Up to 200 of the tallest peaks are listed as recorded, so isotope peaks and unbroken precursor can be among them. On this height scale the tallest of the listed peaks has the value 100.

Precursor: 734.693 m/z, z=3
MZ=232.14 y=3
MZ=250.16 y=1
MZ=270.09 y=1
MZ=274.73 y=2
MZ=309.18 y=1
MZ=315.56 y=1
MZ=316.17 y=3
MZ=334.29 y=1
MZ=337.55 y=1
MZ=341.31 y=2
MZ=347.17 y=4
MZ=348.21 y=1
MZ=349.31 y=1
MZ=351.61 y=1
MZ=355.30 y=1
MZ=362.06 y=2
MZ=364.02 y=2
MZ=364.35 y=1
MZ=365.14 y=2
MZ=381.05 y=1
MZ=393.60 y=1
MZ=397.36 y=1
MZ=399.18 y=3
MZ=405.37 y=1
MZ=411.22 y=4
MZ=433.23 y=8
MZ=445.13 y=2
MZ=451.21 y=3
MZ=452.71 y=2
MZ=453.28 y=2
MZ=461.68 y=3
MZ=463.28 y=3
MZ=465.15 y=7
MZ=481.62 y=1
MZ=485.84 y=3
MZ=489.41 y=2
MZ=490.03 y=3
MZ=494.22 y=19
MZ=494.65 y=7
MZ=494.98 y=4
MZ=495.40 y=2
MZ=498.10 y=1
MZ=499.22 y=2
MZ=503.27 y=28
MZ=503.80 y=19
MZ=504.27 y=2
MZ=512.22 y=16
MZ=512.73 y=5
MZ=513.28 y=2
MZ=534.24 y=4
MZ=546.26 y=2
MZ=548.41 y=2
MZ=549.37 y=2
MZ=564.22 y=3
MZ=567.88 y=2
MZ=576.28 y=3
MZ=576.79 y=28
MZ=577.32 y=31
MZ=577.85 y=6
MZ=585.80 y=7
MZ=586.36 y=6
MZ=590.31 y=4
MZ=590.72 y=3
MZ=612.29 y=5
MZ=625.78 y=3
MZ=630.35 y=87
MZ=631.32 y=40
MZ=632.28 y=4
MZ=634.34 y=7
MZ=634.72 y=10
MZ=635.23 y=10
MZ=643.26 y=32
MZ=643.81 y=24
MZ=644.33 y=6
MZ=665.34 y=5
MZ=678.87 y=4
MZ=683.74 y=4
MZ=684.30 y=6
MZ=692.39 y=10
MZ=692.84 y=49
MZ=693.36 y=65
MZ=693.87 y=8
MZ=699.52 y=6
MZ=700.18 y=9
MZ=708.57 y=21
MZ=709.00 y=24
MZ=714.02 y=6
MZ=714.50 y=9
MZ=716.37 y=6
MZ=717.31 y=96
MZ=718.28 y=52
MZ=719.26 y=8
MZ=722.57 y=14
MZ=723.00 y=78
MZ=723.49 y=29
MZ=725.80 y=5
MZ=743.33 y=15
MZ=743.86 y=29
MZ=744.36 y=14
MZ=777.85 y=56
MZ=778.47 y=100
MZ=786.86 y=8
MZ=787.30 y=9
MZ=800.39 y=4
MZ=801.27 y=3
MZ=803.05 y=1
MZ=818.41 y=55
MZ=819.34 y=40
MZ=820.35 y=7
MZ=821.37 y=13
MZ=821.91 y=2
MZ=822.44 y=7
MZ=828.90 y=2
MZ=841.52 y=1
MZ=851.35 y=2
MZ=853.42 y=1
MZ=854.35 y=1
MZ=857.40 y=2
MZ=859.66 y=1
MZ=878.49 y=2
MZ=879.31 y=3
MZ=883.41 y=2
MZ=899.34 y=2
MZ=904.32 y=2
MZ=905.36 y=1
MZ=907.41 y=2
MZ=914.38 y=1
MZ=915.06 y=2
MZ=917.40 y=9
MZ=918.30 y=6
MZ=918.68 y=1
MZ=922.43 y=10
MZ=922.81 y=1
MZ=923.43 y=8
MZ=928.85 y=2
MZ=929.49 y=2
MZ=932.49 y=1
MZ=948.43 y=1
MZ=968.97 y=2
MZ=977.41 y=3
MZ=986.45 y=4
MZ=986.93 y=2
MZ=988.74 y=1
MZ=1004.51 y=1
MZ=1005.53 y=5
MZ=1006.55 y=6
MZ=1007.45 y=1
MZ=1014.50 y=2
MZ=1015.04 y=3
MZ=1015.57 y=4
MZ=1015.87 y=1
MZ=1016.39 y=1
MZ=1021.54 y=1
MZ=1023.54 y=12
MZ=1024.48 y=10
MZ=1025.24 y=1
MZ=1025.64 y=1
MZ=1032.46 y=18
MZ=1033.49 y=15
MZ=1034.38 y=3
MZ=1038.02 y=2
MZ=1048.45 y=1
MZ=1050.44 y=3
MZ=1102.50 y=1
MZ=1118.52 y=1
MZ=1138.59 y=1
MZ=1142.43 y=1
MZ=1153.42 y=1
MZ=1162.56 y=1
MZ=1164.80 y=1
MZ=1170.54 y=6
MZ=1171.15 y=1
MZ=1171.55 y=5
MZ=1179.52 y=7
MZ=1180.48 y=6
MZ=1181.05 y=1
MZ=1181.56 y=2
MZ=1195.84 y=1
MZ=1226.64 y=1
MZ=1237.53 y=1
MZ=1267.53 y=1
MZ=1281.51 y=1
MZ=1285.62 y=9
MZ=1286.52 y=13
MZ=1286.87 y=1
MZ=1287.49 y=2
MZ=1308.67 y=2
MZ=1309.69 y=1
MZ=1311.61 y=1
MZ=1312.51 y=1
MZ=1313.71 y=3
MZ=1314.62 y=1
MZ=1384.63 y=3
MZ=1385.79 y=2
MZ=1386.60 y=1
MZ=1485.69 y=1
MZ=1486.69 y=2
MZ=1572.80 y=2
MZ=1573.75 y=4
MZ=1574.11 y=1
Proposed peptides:
- [TMTpro]-QTTGETTFDVTSPWDGR 0.99
Elemental formula: C89[13C]7H145N23[15N]2O34; Intensity explained: 41%; Cleavages seen: 12 of 16; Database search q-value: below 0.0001; Source protein: Aldehyde dehydrogenase family protein (KY5_5834, A0A291QGX0); Protein positions: 13-29; Taxon: Streptomyces formicae; Observed mass: 2201.057 Da; Order not fixed by the main ion series: T2-G4, P13-W14, G16-R17
Peaks accounted for:
y6 717.31
y5 630.35
b12-H2O^2+ 777.85
y7 818.41
y6 iso1 718.28
b10^2+ 692.84
y5 iso1 631.32
b9^2+ 643.26
b11^2+ 743.86
b8-H2O^2+ 576.79
y9 1032.46
b5 821.37
b7 1023.54
b4 692.39
b6 922.43
y8 917.40
b12^2+ 787.30
b9 1285.62
b1 433.23
b8^2+ 585.80
y10 1179.52
y8 iso1 918.30
b7-NH3 1006.55
y10 iso1 1180.48
b8 1170.54
y5-H2O 612.29
y10^2+ 590.31
y3 347.17
y7-H2O 800.39
y2 232.14
b10 1384.63
b10 iso1 1385.79
b7-NH3 iso1 1007.45

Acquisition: In terms of species, the sample is from Streptomyces formicae. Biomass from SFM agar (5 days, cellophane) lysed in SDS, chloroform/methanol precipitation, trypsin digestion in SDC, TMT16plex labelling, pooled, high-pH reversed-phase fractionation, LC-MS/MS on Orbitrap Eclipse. Sample details: material: whole-cell biomass; medium: SFM agar; time: 5 days growth. Digest: trypsin. Spectra from Orbitrap Eclipse, fragmentation method CID. Fragment masses are of low resolution, good to about 0.5 m/z.